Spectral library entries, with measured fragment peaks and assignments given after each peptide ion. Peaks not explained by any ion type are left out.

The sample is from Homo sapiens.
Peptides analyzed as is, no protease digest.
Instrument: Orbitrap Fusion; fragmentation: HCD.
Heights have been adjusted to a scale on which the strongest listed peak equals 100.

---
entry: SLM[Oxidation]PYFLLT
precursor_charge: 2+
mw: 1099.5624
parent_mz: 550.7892
x: [86.0968,102.0555,120.0661,120.0814,136.0764,173.1295,199.1816,201.1248,215.1404,227.1771,233.1301,233.1512,245.0972,261.1254,284.1624,328.2258,330.1494,346.2367,348.1612,408.1623,408.1951,521.2798,541.7897,555.2317,608.2769,634.3643,691.3505,735.4137,737.3381,753.4239,755.3492,804.4354,850.4233,868.4345,963.5089,981.5190]
RelativeIntensity: [100,7,33,13,18,18,3,10,5,4,13,16,3,17,2,3,3,3,11,4,16,6,16,2,4,4,6,9,4,9,21,7,8,53,4,15]
ann: ["L/I immonium","y1-H2O","y1","F immonium","Y immonium","a2","internal LL-CO","b2","y2-H2O","internal LL","internal PY-CO","y2","internal M[Oxidation]P","internal PY","b3-CH4SO","y3-H2O","b3-H2O","y3","b3","internal M[Oxidation]PY","internal PYF","internal PYFL","precursor-H2O++","internal M[Oxidation]PYF","b5","internal PYFLL","b6-CH4SO","y6-H2O","b6-H2O","y6","b6","b7-CH4SO","b7-H2O","b7","b8-H2O","b8"]
Match confidence: 99%